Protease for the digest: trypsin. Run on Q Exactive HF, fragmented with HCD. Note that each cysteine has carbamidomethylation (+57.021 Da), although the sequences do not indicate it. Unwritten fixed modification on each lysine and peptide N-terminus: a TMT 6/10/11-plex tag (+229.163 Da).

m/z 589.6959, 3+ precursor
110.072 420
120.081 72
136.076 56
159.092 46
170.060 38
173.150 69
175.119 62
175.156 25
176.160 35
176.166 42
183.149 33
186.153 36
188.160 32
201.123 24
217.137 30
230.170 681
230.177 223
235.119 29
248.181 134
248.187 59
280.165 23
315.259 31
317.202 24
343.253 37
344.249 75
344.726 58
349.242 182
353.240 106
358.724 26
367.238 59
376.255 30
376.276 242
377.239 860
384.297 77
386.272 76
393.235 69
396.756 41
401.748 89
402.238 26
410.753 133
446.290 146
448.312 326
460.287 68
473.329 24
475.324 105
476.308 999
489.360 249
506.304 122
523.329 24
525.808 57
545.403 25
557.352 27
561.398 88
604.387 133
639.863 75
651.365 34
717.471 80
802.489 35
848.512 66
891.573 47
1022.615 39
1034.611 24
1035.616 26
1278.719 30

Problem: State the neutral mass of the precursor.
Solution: 1766.066 Da, which is the difference m/z − 1.00728 multiplied by 3.

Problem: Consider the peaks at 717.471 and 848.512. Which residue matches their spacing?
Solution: The peaks are 131.041 apart, matching methionine (M) with residue mass 131.040.

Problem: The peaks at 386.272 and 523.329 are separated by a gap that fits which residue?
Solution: Gap of 137.057 observed, consistent with residue mass 137.059 for histidine (H).

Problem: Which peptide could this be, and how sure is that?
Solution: RHPLSVMLDLK
Match confidence: 99%

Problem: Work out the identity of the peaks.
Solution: {"230.170": "whole tag", "110.072": "immonium H", "489.360": "y2", "376.276": "y1", "410.753": "b5 2+", "604.387": "y3", "506.304": "b2-NH3", "401.748": "b5-H2O 2+", "717.471": "y4", "386.272": "b1", "639.863": "b9 2+", "460.287": "b6 2+", "848.512": "y5", "367.238": "b4 2+", "525.808": "b7 2+", "802.489": "b5-H2O", "1278.719": "b9", "402.238": "b5-NH3 2+", "358.724": "b4-NH3 2+", "1035.616": "y7 isotope", "1034.611": "y7", "523.329": "b2"}

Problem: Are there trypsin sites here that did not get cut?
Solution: Count: 1. Location: after R1.

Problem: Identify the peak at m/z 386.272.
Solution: Assignment for m/z 386.272: b1, i.e. the first residue (R), charge 1+.

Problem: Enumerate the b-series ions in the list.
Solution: b1, b2, b4, b5, b6, b7 and b9.

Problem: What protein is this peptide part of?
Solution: THO complex subunit 5 (THOC5, Q13769), residues 343 to 353.